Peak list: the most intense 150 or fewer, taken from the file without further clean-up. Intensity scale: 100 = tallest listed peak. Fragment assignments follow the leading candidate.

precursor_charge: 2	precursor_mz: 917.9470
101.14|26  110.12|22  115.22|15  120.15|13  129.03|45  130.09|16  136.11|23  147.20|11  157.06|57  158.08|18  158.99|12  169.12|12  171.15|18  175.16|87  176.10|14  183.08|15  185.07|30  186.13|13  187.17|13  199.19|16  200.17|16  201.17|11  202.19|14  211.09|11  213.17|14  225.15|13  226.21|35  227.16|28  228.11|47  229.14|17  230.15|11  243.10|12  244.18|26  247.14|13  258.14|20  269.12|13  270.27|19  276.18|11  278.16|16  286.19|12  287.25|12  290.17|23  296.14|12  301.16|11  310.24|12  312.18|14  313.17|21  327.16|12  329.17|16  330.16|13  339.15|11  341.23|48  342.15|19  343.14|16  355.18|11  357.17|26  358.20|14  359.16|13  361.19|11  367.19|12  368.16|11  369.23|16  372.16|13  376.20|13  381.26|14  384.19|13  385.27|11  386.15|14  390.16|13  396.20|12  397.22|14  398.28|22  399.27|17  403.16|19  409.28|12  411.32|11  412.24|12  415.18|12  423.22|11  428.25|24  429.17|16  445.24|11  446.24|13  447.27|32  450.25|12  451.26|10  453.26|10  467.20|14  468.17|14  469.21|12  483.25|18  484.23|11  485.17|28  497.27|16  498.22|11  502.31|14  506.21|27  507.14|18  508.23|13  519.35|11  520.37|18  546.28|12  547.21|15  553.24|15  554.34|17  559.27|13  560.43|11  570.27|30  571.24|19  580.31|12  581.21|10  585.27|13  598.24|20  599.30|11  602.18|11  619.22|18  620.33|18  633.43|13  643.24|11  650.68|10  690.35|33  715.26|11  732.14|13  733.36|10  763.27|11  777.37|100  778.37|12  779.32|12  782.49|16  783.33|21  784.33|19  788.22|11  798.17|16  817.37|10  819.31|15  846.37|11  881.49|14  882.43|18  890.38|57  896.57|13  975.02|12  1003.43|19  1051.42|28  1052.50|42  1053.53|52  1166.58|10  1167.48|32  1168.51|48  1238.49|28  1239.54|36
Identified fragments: y1 +R = 175.16, y2 +D = 290.17, y4 +SE = 506.21, y5 +I = 619.22, y7 +VY = 881.49, y10 +N[Deamidated]GI = 1166.58, b2 +SP = 185.07, b3 +Q = 313.17, b4 +D = 428.25, b5 +G = 485.17, b6 +L = 598.24, b11 = 1053.53, b3-17 = 296.14, b5-18 = 467.20, b5-17 = 468.17, b6-18 = 580.31, a2 = 157.06, a6 = 570.27, imm. Y = 136.11
Proposed peptide: SPQDGLAN[Deamidated]GIVYISEDR (40%); alternatively other (60%)
Neutral mass: 1833.879 Da

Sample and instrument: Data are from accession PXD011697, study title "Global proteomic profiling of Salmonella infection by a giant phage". Source organism: Salmonella phage SPN3US. Conditions of this sample: material: cells; medium: M9CA medium with glucose. Digestion was done with trypsin. For these measurements the instrument was Orbitrap Fusion Lumos. Fragment masses are of low resolution, good to about 0.5 m/z.